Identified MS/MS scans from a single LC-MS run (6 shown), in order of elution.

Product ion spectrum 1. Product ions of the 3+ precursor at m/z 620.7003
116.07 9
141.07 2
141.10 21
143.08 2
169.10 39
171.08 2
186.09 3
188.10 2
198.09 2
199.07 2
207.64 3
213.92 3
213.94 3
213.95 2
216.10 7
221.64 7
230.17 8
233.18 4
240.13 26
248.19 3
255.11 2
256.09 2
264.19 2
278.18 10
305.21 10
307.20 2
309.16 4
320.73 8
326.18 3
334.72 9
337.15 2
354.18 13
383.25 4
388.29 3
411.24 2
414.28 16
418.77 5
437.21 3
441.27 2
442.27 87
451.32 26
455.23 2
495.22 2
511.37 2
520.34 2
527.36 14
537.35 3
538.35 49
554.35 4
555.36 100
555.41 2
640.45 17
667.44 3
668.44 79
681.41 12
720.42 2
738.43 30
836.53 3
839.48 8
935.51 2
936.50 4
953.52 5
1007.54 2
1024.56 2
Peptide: (tmtpro)-HLIPAANTGE(me)SK(tmtpro) - 0.90
Neutral mass: 1859.079 Da
Ions assigned: 141.10 internal-PA-CO | 143.08 internal-AA | 169.10 internal-PA | 186.09 internal-AN | 188.10 internal-NT-CO | 198.09 internal-NT-H2O | 216.10 internal-NT | 221.64 b1 2+ | 240.13 internal-PAA | 278.18 b2 2+ | 305.21 intact tag | 334.72 b3 2+ | 354.18 internal-PAAN | 383.25 b4 2+ | 411.24 y5-H2O 2+ | 414.28 a1 | 418.77 b5 2+ | 442.27 b1 | 451.32 y1 | 455.23 internal-PAANT | 520.34 y2-H2O | 527.36 a2 | 537.35 b2-H2O | 538.35 y2 | 555.36 b2 | 640.45 a3 | 668.44 b3 | 681.41 y3 | 720.42 y4-H2O | 738.43 y4 | 836.53 b5 | 839.48 y5 | 935.51 y6-H2O | 936.50 y6-NH3 | 953.52 y6 | 1007.54 y7-NH3 | 1024.56 y7

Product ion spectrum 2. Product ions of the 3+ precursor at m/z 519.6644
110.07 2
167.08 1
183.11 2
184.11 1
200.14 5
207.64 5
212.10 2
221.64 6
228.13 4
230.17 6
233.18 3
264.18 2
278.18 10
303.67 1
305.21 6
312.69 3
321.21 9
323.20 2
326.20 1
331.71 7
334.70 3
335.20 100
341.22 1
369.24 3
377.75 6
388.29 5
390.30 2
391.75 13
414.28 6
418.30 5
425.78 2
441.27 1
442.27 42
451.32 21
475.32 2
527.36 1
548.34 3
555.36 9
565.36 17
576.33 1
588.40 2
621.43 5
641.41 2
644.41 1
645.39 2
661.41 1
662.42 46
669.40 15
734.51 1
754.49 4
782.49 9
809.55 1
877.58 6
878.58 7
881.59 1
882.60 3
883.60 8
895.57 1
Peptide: (tmtpro)-HINLIPNK(tmtpro) - 0.99
Neutral mass: 1555.971 Da
Ions assigned: 110.07 H immonium | 184.11 internal-PN-CO | 200.14 internal-IN-CO | 212.10 internal-PN | 221.64 b1 2+ | 228.13 internal-IN | 278.18 b2 2+ | 305.21 intact tag | 323.20 y3-NH3 2+ | 326.20 b3-H2O 2+ | 331.71 y3 2+ | 335.20 b3 2+ | 341.22 internal-INL | 391.75 b4 2+ | 414.28 a1 | 442.27 b1 | 451.32 y1 | 527.36 a2 | 548.34 y2-NH3 | 555.36 b2 | 565.36 y2 | 641.41 a3 | 644.41 y3-H2O | 645.39 y3-NH3 | 662.42 y3 | 669.40 b3 | 754.49 a4 | 782.49 b4 | 895.57 b5

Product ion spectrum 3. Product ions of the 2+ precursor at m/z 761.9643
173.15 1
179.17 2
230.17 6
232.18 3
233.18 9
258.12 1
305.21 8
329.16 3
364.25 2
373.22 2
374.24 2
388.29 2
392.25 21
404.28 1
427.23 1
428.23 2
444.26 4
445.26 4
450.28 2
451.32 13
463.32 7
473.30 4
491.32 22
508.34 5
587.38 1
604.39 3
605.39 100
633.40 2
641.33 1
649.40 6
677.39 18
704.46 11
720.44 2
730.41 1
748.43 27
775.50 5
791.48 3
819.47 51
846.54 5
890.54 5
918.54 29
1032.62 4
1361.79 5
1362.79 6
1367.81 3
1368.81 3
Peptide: (tmtpro)-SVWAAVPGK(tmtpro) - 0.99
Neutral mass: 1521.914 Da
Ions assigned: 258.12 internal-WA | 305.21 intact tag | 329.16 internal-WAA | 364.25 a1 | 392.25 b1 | 428.23 internal-VWAA | 451.32 y1 | 463.32 a2 | 473.30 b2-H2O | 491.32 b2 | 508.34 y2 | 587.38 y3-H2O | 605.39 y3 | 649.40 a3 | 677.39 b3 | 704.46 y4 | 720.44 a4 | 748.43 b4 | 775.50 y5 | 791.48 a5 | 819.47 b5 | 846.54 y6 | 890.54 a6 | 918.54 b6 | 1032.62 y7

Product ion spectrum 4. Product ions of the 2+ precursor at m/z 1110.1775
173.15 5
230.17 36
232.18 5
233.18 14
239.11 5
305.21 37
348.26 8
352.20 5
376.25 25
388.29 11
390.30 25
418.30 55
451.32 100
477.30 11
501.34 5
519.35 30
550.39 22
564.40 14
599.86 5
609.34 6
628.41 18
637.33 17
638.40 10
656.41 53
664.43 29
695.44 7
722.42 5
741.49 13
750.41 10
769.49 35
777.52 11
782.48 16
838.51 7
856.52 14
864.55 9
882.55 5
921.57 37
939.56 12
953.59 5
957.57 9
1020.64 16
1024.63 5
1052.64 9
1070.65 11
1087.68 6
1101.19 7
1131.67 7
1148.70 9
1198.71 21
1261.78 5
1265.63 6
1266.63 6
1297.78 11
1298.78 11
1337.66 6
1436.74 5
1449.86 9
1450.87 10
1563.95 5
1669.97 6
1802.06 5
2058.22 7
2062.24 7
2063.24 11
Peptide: (tmtpro)-ITHLSTLQVGSLNVK(tmtpro) with an M+1 precursor - 0.99
Neutral mass: 2218.340 Da (M+1 peak)
Ions assigned: 239.11 internal-TH | 305.21 intact tag | 352.20 internal-THL | 390.30 a1 | 418.30 b1 | 451.32 y1 | 501.34 b2-H2O | 519.35 b2 | 550.39 y2 | 599.86 b8 2+ | 628.41 a3 | 638.40 b3-H2O | 656.41 b3 | 664.43 y3 | 741.49 a4 | 769.49 b4 | 777.52 y4 | 838.51 b5-H2O | 856.52 b5 | 864.55 y5 | 921.57 y6 | 939.56 b6-H2O | 957.57 b6 | 1020.64 y7 | 1052.64 b7-H2O | 1070.65 b7 | 1131.67 y8-NH3 | 1148.70 y8 | 1198.71 b8 | 1261.78 y9 | 1297.78 b9 | 1298.78 b9 iso1 | 1449.86 y11 | 1450.87 y11 iso1

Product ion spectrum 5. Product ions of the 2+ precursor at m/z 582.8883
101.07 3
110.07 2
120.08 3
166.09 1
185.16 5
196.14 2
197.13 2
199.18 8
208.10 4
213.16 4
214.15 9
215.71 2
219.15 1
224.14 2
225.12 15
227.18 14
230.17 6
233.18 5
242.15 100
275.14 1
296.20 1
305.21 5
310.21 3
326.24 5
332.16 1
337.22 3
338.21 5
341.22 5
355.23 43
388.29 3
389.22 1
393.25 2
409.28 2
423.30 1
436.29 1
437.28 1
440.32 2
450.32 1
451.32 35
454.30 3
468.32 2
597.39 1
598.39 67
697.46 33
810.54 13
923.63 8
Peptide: IQLLVFK(tmtpro) - 0.98
Neutral mass: 1163.762 Da
Ions assigned: 101.07 Q immonium | 120.08 F immonium | 185.16 internal-LV-CO | 199.18 internal-LL-CO | 213.16 internal-LV | 214.15 a2 | 224.14 b2-H2O | 225.12 b2-NH3 | 227.18 internal-LL | 242.15 b2 | 305.21 intact tag | 326.24 internal-LLV | 337.22 b3-H2O | 338.21 b3-NH3 | 355.23 b3 | 440.32 a4 | 451.32 y1 | 454.30 internal-QLLV | 468.32 b4 | 598.39 y2 | 697.46 y3 | 810.54 y4 | 923.63 y5

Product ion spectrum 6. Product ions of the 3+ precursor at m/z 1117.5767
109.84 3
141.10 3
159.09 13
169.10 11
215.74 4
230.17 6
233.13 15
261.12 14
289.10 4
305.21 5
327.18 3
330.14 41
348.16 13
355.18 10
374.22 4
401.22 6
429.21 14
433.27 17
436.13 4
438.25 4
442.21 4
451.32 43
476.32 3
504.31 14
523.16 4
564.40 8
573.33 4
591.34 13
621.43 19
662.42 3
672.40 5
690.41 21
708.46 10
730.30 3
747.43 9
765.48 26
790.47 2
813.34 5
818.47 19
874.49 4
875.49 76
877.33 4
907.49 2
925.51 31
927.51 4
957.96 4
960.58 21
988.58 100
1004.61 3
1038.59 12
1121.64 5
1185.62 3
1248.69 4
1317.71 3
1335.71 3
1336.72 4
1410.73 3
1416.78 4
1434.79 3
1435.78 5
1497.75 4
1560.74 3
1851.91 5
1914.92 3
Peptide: (tmtpro)-QASVGAGIPYSVPAWSC(cam)QM(ox)IC(cam)GSGLK(tmtpro) with an M+2 precursor - 0.99
Neutral mass: 3349.708 Da (M+2 peak)
Ions assigned: 141.10 internal-PA-CO | 159.09 W immonium | 169.10 internal-PA | 233.13 internal-PY-CO | 261.12 internal-PY | 289.10 internal-C(cam)Q | 305.21 intact tag | 330.14 internal-PYS-H2O | 348.16 internal-PYS | 355.18 internal-PAW | 433.27 b1 | 436.13 internal-C(cam)QM(ox) | 442.21 internal-PAWS | 451.32 y1 | 476.32 a2 | 504.31 b2 | 523.16 internal-SC(cam)QM(ox) | 564.40 y2 | 573.33 b3-H2O | 591.34 b3 | 621.43 y3 | 662.42 a4 | 672.40 b4-H2O | 690.41 b4 | 708.46 y4 | 730.30 internal-PAWSC(cam)Q | 747.43 b5 | 765.48 y5 | 790.47 a6 | 818.47 b6 | 875.49 b7 | 907.49 y6-H2O | 925.51 y6 | 957.96 y14 2+ | 960.58 a8 | 988.58 b8 | 1038.59 y7 | 1121.64 y8-CH4SO | 1185.62 y8 | 1248.69 b10 | 1317.71 b11-H2O | 1335.71 b11 | 1336.72 b11 iso1 | 1416.78 b12-H2O | 1434.79 b12 | 1435.78 b12 iso1 | 1560.74 y11 | 1914.92 y14

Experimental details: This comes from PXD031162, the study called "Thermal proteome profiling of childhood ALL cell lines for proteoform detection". Sample species: Homo sapiens. Experimental condition: material: cells; health: childhood B cell precursor acute lymphoblastic leukemia; extract: soluble protein after heat treatment; fraction: 56. The protein sample was treated with trypsin for digestion. Instrument: Q Exactive HF; fragmentation: HCD.